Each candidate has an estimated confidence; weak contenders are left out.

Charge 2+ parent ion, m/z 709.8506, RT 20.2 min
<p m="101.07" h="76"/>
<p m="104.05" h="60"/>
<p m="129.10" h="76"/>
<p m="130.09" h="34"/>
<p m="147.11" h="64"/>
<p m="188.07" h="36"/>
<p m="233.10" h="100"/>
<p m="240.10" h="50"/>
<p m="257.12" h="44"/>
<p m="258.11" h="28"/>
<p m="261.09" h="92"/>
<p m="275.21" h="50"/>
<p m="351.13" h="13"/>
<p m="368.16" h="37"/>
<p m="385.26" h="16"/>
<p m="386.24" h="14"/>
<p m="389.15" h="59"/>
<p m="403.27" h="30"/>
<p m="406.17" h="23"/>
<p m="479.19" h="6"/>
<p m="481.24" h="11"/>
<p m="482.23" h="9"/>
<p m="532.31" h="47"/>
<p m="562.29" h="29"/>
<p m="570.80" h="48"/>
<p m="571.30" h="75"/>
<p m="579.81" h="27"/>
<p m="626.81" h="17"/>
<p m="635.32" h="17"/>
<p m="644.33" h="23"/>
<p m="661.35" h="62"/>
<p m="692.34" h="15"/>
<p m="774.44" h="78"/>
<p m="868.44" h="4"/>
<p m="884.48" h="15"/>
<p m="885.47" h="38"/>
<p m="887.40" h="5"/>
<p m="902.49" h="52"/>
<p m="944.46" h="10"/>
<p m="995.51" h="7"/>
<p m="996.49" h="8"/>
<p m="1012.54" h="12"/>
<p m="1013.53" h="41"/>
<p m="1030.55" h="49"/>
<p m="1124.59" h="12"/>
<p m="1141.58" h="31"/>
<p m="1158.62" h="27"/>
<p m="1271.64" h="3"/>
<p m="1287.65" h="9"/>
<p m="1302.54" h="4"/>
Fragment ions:
m/z 147.11: y1
m/z 275.21: y2
m/z 403.27: y3
m/z 532.31: y4
m/z 661.35: y5
m/z 774.44: y6
m/z 902.49: y7
m/z 1030.55: y8
m/z 1158.62: y9
m/z 579.81: y9^2
m/z 1287.65: y10
m/z 644.33: y10^2
m/z 261.09: b2
m/z 389.15: b3
m/z 887.40: b7
m/z 129.10: y1-18
m/z 130.09: y1-17
m/z 385.26: y3-18
m/z 386.24: y3-17
m/z 884.48: y7-18
m/z 885.47: y7-17
m/z 1012.54: y8-18
m/z 1013.53: y8-17
m/z 1141.58: y9-17
m/z 570.80: y9-18^2
m/z 571.30: y9-17^2
m/z 635.32: y10-18^2
m/z 233.10: a2
m/z 240.10: int(EQ-18)
m/z 257.12: int(QQ)
m/z 258.11: int(EQ)
m/z 101.07: imm(Q)
m/z 104.05: imm(M)
Rank 1: MEQQQLEEQKK, firm, 99%
PTMs: none
Formula: C58H99N17O22S
Monoisotopic mass: 1417.6871 Da
Backbone bonds with an ion: 10 of 10
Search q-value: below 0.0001
Source protein: Lymphocyte-specific helicase (Hells, Q60848)
Residues: 70-80
Organism: Mus musculus
Neutral mass: 1417.687 Da
Residues whose order the peaks leave open: none

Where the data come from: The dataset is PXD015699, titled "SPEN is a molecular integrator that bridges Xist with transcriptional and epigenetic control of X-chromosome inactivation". The sample analysed here came from Mus musculus. Conditions of this sample: material: nuclear extract; extract: GFP-trap immunoprecipitate. Proteins were cut into peptides with trypsin. MS instrument: Q Exactive HF-X | fragmentation: HCD.